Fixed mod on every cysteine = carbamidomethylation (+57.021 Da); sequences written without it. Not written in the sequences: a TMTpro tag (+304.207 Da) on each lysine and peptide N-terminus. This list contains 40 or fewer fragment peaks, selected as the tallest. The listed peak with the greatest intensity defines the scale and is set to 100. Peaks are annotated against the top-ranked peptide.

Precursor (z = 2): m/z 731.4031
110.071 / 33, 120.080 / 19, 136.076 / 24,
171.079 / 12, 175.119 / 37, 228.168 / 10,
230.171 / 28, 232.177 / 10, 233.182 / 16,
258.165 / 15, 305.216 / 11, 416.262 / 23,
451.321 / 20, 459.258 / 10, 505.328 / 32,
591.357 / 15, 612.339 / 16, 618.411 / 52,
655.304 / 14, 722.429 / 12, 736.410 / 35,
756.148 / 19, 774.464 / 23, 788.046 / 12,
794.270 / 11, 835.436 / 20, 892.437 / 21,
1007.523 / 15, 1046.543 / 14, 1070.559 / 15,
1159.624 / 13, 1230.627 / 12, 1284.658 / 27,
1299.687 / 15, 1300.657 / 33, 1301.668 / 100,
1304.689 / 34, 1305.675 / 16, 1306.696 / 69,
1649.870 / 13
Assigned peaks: 175.12 -> y(1)+; 736.41 -> b(5)+; 136.08 -> Imm-Y; 416.26 -> y(4)+; 120.08 -> Imm-F; 1070.56 -> y(10)+; 1046.54 -> b(7)+; 1159.62 -> b(8)+
Likeliest peptide: STVSGYFLAGR
Match probability: 99%
Not ruled out: none found
PTMs: only the fixed ones | Molecular formula: C60[13C]7H105N15[15N]2O19 | Error: -2.2 ppm | Intensity explained: 19% | Bond coverage: 5 of 10 | From protein: Sodium/myo-inositol cotransporter (SLC5A3, P53794) | Protein positions: 34-44 | Protein's organism: Homo sapiens | Order not shown by the fragments: T2-G5, Y6-F7, A9-G10

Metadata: Organism of origin: Homo sapiens. Conditions of this sample: run type: fraction series; material: spinal cord tissue; extract: high-pH reversed-phase peptide fraction; fraction: 06. For digestion, trypsin was used. Fragmentation was carried out by HCD, with Orbitrap Astral as the instrument.